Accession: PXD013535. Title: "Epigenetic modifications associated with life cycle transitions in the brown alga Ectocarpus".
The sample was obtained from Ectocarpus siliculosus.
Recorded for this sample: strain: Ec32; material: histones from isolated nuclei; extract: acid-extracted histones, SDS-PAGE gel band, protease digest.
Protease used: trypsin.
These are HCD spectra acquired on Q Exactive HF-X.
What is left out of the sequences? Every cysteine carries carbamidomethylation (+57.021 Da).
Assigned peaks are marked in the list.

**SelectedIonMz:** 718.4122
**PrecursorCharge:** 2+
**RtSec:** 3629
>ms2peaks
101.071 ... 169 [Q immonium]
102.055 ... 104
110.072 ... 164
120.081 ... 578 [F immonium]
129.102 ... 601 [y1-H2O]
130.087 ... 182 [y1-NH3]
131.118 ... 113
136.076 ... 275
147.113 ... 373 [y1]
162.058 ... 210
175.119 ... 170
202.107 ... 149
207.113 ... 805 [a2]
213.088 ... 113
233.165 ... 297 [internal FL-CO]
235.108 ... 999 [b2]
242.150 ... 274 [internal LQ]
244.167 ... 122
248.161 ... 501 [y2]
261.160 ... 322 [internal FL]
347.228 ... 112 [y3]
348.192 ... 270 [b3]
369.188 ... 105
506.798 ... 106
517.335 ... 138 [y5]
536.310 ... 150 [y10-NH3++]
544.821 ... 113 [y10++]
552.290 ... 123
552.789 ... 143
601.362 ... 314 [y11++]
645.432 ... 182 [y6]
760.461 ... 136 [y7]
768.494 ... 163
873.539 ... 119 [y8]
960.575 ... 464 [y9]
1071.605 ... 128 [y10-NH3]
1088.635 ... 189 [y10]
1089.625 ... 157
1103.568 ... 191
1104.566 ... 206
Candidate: SFLQSLDKGLVTK 0.99
Modified residues: none; Calculated monoisotopic mass: 1434.8082 Da; Mass error: +1.1 ppm; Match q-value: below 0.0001; From protein: Uncharacterized protein (Esi_0003_0047, D7FVV2); Protein positions: 83-95; Taxon: Ectocarpus siliculosus; Measured neutral mass: 1434.810 Da